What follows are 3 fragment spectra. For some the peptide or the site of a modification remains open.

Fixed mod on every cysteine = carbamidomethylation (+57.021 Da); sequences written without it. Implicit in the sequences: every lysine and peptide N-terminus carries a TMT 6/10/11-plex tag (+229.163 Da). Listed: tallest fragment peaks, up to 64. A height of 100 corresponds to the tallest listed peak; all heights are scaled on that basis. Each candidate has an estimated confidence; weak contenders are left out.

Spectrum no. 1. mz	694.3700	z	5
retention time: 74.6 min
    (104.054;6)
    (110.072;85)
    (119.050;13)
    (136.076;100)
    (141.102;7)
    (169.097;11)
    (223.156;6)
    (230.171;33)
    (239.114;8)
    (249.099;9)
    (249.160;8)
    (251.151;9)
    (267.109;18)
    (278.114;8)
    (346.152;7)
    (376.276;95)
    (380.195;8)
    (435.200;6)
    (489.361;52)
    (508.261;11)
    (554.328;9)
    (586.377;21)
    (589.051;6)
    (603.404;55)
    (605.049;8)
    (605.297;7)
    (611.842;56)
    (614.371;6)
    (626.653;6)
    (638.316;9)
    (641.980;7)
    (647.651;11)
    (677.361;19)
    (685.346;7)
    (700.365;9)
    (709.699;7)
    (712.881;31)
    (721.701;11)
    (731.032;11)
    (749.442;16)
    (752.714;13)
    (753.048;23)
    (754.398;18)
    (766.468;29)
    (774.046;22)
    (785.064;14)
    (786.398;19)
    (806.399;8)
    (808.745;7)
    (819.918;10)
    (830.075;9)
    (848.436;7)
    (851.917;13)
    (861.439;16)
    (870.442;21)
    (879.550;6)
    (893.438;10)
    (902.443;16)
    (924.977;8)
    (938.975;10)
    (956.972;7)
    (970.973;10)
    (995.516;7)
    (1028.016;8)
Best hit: YDKIEDMAM(ox)M(ox)THLHEPGVLYNLK - 0.55 / YDKIEDMAM(ox)MTHLHEP(ox)GVLYNLK - 0.35 / YDKIEDMAM(ox)MTHLH(ox)EPGVLYNLK - 0.05
Localization is not certain.
Taxon: Mus musculus
Fragment assignments (top candidate):
mz,ion
104.054,immonium M
110.072,immonium H
136.076,immonium Y
223.156,internal-HL-CO
230.171,tag ion
239.114,internal-TH
249.099,internal-HE-H2O
251.151,internal-HL
267.109,internal-HE
278.114,internal-YN
376.276,y1
380.195,internal-LHE
489.361,y2
508.261,b2
554.328,b5++
586.377,y3-NH3
603.404,y3
611.842,b6++
677.361,b7++
712.881,b8++
749.442,y4-NH3
766.468,y4
786.398,b9++
879.550,y5

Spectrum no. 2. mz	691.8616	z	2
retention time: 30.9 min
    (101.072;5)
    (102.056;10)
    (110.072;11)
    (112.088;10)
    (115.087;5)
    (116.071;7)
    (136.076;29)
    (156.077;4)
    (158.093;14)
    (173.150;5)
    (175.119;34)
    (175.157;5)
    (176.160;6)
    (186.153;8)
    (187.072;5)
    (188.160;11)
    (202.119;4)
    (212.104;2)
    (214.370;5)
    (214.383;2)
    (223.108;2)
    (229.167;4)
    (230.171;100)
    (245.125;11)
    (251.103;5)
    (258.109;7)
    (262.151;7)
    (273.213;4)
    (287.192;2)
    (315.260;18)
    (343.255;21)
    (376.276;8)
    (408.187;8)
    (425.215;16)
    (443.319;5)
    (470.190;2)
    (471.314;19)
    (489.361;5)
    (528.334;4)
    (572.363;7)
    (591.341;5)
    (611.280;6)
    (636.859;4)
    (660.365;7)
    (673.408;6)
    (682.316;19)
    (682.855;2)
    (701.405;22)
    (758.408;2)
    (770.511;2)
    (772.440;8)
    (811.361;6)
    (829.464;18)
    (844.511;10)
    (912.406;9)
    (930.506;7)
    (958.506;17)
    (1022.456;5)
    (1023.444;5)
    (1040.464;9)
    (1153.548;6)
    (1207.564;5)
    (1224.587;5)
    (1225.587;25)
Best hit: LQTEAGEYSR - 0.99
Modifications: only the fixed ones
Share of listed intensity explained: 73%
Taxon: Mus musculus
Residues whose order the peaks leave open: none
Fragment assignments:
mz,ion
101.072,immonium Q
102.056,immonium E
112.088,immonium R-NH3
136.076,immonium Y
158.093,y1-NH3
175.119,y1
187.072,internal-GE
223.108,internal-YS-CO
230.171,tag ion
245.125,y2-NH3
251.103,internal-YS
258.109,internal-EAG
262.151,y2
315.260,a1
343.255,b1
408.187,y3-NH3
425.215,y3
443.319,a2
471.314,b2
572.363,b3
611.280,y5
673.408,a4
682.316,y6
682.855,precursor-H2O++
701.405,b4
772.440,b5
811.361,y7
829.464,b6
912.406,y8
930.506,a7
958.506,b7
1022.456,y9-H2O
1023.444,y9-NH3
1040.464,y9

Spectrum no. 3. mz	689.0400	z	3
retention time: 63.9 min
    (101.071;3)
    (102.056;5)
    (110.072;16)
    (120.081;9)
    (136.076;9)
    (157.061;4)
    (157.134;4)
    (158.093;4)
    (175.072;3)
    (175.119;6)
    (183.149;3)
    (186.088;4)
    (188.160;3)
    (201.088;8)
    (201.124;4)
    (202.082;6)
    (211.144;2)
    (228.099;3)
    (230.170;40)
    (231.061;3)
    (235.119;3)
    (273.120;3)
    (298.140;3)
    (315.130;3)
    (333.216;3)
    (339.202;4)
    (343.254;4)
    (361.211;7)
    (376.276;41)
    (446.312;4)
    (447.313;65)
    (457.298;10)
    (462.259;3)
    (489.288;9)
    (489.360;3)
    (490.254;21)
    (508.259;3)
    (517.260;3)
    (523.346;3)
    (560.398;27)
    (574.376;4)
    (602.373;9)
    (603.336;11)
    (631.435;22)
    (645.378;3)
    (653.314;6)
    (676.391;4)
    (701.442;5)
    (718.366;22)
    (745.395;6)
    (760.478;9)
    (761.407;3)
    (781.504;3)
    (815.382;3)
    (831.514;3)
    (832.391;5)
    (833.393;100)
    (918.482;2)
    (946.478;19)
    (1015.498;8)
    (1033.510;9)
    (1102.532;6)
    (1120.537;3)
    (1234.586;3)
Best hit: MEIDDLSSNAEAIAK - 0.99
Modifications: only the fixed ones
Share of listed intensity explained: 76%
Taxon: Mus musculus
Residues whose order the peaks leave open: none
Fragment assignments:
mz,ion
102.056,immonium E
157.061,internal-SS-H2O
158.093,internal-NA-CO
175.072,internal-SS
186.088,internal-NA
201.088,internal-AE
201.124,internal-LS
202.082,internal-SN
230.170,tag ion
231.061,internal-DD
273.120,internal-SNA
315.130,internal-NAE
333.216,a1
361.211,b1
376.276,y1
447.313,y2
462.259,a2
490.254,b2
560.398,y3
603.336,b3
631.435,y4
718.366,b4
760.478,y5
815.382,b5-H2O
831.514,y6
833.393,b5
918.482,a6
946.478,b6
1015.498,b7-H2O
1033.510,b7
1102.532,b8-H2O
1120.537,b8
1234.586,b9

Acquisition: Derived from Mus musculus. Sample details: material: skeletal muscle. The digest was prepared with trypsin. Data acquired on Q Exactive HF.